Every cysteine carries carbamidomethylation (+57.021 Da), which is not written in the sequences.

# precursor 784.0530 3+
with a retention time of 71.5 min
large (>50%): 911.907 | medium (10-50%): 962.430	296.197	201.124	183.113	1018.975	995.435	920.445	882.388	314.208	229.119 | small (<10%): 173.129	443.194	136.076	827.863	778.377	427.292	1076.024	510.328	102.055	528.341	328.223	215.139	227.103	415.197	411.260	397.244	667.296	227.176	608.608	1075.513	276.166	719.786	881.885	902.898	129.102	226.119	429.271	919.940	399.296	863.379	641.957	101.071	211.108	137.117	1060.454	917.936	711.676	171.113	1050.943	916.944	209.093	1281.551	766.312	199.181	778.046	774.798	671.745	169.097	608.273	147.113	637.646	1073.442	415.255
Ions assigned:
mz,ion
911.907,y21^2+
962.430,y22^2+
296.197,b3-18
201.124,b2
183.113,b2-18
1018.975,y23^2+
314.208,b3
173.129,a2
827.863,y19^2+
778.377,precursor-17^3+
427.292,b4
510.328,b5-18
102.055,imm(E)
528.341,b5
328.223,int(TLL)
215.139,int(TL)
227.176,int(LL)
1075.513,y24^2+
902.898,y21-18^2+
129.102,y1-18
226.119,int(PAG)
429.271,int(TLLT)
399.296,a4
863.379,y20^2+
1281.551,y14
199.181,int(LL-28)
778.046,precursor-18^3+
169.097,int(PA)
147.113,y1
Matches: {"VTLLTPAGATGSGGGTSGDSSKGEDK": "90%"}
PTMs: none; Calculated mass: 2349.1296 Da; Precursor mass error: +3.2 ppm; Explained intensity: 66%; Bond coverage: 8 of 25; From protein: Regulator of nonsense transcripts 3B (UPF3B, Q9BZI7); Location: 14-39; Observed mass: 2349.137 Da; Order not shown by the fragments: V1-T2, G8-S12, G13-D25

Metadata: The sample was taken from Homo sapiens. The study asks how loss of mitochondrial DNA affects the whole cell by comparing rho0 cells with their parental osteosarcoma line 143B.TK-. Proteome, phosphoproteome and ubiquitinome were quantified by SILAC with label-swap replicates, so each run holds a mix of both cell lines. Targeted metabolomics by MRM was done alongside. Sample conditions: material: cells; strain: 143B.TK- and its rho0 derivative (mixed); method: SILAC labelling, Q Exactive; silac mix: rho0 cells versus parental 143B.TK- cells. Peptides were produced with trypsin as the protease. How were the ions fragmented? By HCD.